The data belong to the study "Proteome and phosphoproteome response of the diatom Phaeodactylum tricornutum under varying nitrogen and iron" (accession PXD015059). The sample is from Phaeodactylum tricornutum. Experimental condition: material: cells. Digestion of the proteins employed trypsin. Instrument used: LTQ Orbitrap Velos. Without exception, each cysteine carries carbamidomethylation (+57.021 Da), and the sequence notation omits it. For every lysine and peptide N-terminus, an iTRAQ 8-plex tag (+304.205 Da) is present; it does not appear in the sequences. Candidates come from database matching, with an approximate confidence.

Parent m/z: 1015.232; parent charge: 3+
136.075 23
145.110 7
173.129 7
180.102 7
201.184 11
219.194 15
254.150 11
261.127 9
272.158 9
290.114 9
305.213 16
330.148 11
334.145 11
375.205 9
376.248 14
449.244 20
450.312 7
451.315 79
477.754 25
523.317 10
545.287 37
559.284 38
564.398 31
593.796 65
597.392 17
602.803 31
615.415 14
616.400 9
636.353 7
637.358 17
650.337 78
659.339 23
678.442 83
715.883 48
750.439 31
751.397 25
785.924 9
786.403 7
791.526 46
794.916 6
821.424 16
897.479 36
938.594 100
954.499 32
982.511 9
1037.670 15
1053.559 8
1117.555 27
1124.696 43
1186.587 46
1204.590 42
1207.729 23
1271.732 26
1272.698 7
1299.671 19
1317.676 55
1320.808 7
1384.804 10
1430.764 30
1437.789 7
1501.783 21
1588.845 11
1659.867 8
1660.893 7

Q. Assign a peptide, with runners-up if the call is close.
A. AFNIM[+15.9949]GYSILASALM[+15.9949]SVFINIK
Match confidence: 0.99

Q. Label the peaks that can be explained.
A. 451.32 (y1); 564.40 (y2); 678.44 (y3); 791.53 (y4); 938.59 (y5); 1037.67 (y6); 1124.70 (y7); 1271.73 (y8); 1384.80 (y9); 376.25 (b1); 523.32 (b2); 637.36 (b3); 750.44 (b4); 897.48 (b5); 954.50 (b6); 1117.56 (b7); 1204.59 (b8); 1317.68 (b9); 1430.76 (b10); 1501.78 (b11); 1588.85 (b12); 1659.87 (b13); 1207.73 (y8-CH4SO); 1320.81 (y9-CH4SO); 1053.56 (b7-CH4SO); 1186.59 (b8-H2O); 1299.67 (b9-H2O); 1437.79 (b11-CH4SO); 254.15 (int(LAS-H2O)); 261.13 (int(IM[+15.9949])); 272.16 (int(LAS)); 136.08 (immonium Y); 305.21 (whole tag)

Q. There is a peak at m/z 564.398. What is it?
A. The identity of the m/z 564.398 peak is y2: the last 2 residues (IK), charge 1+.

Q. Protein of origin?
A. Nitrate/nitrite transporter (PTTT1_LOCUS48196, A0A8J9X9F9), residues 412 to 433.

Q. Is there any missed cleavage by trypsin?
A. No.

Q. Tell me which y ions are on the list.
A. y1, y2, y3, y4, y5, y6, y7, y8 and y9.